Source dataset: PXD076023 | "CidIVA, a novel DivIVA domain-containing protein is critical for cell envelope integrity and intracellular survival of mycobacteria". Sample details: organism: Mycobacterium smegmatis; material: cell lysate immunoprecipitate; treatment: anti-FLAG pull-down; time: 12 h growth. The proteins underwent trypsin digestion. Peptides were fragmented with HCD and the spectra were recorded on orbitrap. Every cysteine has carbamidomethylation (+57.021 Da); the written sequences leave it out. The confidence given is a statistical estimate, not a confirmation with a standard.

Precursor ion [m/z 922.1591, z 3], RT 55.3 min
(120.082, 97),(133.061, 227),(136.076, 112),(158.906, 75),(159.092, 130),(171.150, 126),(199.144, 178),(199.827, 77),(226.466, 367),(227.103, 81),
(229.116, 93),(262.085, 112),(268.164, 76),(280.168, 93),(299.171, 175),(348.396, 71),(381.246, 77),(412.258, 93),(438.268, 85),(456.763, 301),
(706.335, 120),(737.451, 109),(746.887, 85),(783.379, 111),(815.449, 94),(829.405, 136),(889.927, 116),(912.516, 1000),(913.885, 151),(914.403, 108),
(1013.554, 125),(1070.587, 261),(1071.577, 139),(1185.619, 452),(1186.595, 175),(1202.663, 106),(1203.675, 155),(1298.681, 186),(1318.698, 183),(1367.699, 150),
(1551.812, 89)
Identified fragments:
815.449 → y7+
912.516 → y8+
456.763 → y8++
1013.554 → y9+
1070.587 → y10+
1185.619 → y11+
1298.681 → y12+
199.144 → b2+
737.451 → b8+
1367.699 → b14+
438.268 → b5-H2O+
171.150 → a2+
229.116 → internal-LD
Likeliest peptide: VVLGSPLAGESLDEVIDGTPAIDEIVR
P(correct): 0.90
Modified residues: none
Precursor error: +0.5 ppm
Explained intensity: 47%
Bond coverage: 9 of 26
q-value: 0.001
Neutral mass: 2763.455 Da